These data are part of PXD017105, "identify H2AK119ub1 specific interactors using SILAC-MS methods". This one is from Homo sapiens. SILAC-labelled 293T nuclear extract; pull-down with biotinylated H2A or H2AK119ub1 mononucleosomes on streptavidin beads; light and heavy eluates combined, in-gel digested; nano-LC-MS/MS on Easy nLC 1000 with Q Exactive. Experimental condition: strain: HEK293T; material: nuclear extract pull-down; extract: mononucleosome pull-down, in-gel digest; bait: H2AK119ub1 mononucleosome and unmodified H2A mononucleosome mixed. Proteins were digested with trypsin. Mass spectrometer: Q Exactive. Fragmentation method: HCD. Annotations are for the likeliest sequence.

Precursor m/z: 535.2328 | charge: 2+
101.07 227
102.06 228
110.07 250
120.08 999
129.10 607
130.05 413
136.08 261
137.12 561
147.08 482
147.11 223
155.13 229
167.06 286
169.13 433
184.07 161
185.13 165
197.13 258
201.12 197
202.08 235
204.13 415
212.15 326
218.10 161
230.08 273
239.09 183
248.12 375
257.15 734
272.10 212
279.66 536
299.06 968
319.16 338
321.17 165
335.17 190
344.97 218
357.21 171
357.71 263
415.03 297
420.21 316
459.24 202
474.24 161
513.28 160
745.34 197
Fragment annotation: [(120.08, "imm F"), (129.10, "y1-18"), (204.13, "y2"), (319.16, "y3"), (420.21, "y4"), (230.08, "b2"), (202.08, "a2"), (147.11, "y1")]
Top hit: NDFSWTN[Deamidated]GK
Reliability: 85%
Modified residues: deamidation on N7
Theoretical neutral mass: 1068.4512 Da
Error: -0.2 ppm
Share of listed intensity explained: 26%
Bond coverage: 5 of 8
Protein: ATPase family AAA domain-containing protein 5 (ATAD5, Q96QE3)
Residues whose order the peaks leave open: N1-D2, F3-W5